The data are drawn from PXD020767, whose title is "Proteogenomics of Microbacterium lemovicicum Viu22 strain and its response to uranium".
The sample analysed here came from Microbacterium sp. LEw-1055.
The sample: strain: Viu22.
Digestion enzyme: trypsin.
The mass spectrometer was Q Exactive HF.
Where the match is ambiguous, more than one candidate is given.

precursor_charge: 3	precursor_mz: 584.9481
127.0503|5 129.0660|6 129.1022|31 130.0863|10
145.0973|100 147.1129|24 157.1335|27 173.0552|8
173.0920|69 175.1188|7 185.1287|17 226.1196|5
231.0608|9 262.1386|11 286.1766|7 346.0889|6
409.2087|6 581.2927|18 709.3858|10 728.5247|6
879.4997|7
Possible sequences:
* TALAGDDDDAVKTAFDK | 99%
Modifications: none | Elemental formula: C74H117N19O30 | Precursor error: +0.6 ppm | Intensity explained: 94% | Bond coverage: 8 of 16 | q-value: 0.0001
Annotated peaks: int AG 129.0660 | y1-H2O 129.1022 | y1-NH3 130.0863 | a2 145.0973 | y1 147.1129 | int AL-CO 157.1335 | int GD 173.0552 | b2 173.0920 | int AL 185.1287 | int DD 231.0608 | y2 262.1386 | b3 286.1766 | int DDD 346.0889 | y3 409.2087 | y5 581.2927 | y6 709.3858 | y8 879.4997